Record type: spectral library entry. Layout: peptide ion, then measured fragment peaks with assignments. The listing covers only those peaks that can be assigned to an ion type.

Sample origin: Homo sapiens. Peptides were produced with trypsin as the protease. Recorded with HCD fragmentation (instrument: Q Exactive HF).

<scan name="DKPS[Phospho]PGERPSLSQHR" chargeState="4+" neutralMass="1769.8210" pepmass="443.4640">
<masses>110.072 175.119 226.119 244.130 312.178 410.204 421.890 440.237 509.908 527.270 583.805 632.332 666.843</masses>
<heights>40 35 77 19 29 13 42 19 64 17 59 100 23</heights>
<annotation>"H immonium" "y1" "b2-H2O" "b2" "y2" "b4-H3PO4" "y11³⁺" "y3" "y13³⁺" "y4" "y10²⁺" "y11²⁺" "y12-H3PO4²⁺"</annotation>
</scan>
Chance of being right: 99%